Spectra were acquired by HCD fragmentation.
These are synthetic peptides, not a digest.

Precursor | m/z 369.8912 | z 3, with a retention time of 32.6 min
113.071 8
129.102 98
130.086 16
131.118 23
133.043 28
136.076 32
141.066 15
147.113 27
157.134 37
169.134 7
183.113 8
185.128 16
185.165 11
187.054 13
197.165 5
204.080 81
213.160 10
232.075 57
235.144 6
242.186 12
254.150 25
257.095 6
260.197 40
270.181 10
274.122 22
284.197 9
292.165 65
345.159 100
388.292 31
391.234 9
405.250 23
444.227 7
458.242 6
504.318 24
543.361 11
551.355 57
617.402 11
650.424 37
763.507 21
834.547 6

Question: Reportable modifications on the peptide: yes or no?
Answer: Yes, the peptide has carbamidomethylation on C2.

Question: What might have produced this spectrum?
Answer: LC(+57.02)ALVYKIK (0.99)

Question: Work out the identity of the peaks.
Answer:
345.159	b3
129.102	y1-H2O
551.355	y4
260.197	y2
650.424	y5
136.076	immonium Y
388.292	y3
133.043	immonium C(cam)
147.113	y1
504.318	internal LVYK
405.250	internal YKI
274.122	b2
763.507	y6
130.086	y1-NH3
242.186	y2-H2O
284.197	internal ALV
391.234	internal VYK
444.227	internal C(+57.02)ALV
834.547	y7
458.242	b4

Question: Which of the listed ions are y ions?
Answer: y1, y2, y3, y4, y5, y6 and y7.

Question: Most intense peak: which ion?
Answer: Peak m/z 345.159 -> b3: the first 3 residues (LCA), charge 1+.

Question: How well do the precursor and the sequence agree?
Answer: With a calculated m/z of 369.8913, the error comes to -0.4 ppm.